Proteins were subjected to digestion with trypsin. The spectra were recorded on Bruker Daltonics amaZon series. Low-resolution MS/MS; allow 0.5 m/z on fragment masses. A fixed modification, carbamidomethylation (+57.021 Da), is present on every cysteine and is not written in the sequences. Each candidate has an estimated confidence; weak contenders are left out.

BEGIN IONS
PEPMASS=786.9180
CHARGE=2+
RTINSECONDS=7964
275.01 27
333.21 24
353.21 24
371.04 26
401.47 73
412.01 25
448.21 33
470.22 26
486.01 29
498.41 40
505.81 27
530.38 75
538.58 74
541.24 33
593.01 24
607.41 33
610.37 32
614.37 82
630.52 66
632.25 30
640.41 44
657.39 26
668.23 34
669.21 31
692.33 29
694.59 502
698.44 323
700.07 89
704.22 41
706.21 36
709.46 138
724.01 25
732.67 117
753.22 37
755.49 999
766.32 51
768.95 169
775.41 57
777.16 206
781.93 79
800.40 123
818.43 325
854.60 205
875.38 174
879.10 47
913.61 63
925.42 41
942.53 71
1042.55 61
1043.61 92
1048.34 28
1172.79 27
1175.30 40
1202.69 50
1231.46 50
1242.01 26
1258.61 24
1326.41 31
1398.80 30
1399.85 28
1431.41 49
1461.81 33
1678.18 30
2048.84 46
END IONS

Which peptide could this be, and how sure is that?
IAWCTSVGPAELLR (confident)

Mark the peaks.
y7 755.49; y12^2 694.59; b7 818.43; y6 698.44; y8 854.60; b8 875.38; b7-H2O 800.40; b10 1043.61; b5-H2O 614.37; y4 530.38; y3 401.47; y10 1042.55; y11 1202.69; b5 632.25; b13 1398.80; b13 M+1 1399.85; b3-H2O 353.21